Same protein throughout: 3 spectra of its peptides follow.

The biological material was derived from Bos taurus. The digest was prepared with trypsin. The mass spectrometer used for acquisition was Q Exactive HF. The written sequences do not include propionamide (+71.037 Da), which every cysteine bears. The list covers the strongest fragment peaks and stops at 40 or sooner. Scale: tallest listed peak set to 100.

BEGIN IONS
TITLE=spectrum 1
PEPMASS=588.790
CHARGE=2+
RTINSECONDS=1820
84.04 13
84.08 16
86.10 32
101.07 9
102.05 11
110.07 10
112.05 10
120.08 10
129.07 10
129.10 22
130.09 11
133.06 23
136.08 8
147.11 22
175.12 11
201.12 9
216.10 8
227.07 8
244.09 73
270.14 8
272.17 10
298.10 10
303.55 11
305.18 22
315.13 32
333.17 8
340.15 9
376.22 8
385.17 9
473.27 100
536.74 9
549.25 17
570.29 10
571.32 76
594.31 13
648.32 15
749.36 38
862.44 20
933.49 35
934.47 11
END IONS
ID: DQALTVSEADK
Confidence in the match: 99%
Fragment ions: y1 147.11, y3 333.17, y5 549.25, y6 648.32, y7 749.36, y8 862.44, y9 933.49, b2 244.09, b3 315.13, y1-H2O 129.10, y1-NH3 130.09, b2-NH3 227.07, b3-NH3 298.10, a2 216.10, immonium E-H2O 84.04, immonium K-NH3 84.08, immonium L/I 86.10, immonium Q 101.07, immonium E 102.05

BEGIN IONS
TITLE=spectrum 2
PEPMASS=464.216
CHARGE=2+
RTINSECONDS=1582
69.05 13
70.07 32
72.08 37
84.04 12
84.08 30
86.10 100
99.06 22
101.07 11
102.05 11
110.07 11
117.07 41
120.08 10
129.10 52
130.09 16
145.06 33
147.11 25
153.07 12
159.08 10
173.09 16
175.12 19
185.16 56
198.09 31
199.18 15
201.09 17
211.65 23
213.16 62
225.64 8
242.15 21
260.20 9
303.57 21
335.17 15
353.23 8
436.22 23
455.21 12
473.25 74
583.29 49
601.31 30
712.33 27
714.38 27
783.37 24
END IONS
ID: GSAEFTGMK
Confidence in the match: 99%
Fragment ions: y1 147.11, y3 335.17, y4 436.22, y5 583.29, y6 712.33, y7 783.37, b2 145.06, y1-H2O 129.10, y1-NH3 130.09, b3-H2O 198.09, a2 117.07, prec-H2O 2+ 455.21, immonium E-H2O 84.04, immonium K-NH3 84.08, immonium E 102.05, immonium F 120.08

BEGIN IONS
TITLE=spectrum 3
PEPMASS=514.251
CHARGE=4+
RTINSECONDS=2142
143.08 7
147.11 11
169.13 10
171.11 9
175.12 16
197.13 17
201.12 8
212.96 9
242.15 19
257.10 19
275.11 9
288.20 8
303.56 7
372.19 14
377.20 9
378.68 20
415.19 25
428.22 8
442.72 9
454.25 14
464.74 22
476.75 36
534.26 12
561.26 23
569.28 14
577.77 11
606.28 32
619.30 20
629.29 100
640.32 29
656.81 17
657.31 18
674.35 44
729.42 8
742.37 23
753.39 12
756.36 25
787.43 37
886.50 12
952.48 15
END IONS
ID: REEVDLTGSDPVHANTGEK
Confidence in the match: 99%
Fragment ions: y1 147.11, y6 619.30, y7 756.36, y7 2+ 378.68, y8 2+ 428.22, y9 952.48, y9 2+ 476.75, y10 2+ 534.26, y11 2+ 577.77, y12 2+ 606.28, y13 2+ 656.81, b3 415.19, b5 629.29, b6 742.37, int(PV-CO) 169.13, int(PV) 197.13, y13 2+ M+1 657.31

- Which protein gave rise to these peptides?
  leucine--tRNA ligase (LARS2, E1B768).

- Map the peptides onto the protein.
  DQALTVSEADK (69-79), GSAEFTGMK (410-418), REEVDLTGSDPVHANTGEK (614-632).

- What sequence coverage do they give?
  4%, that is 39 of 903 residues.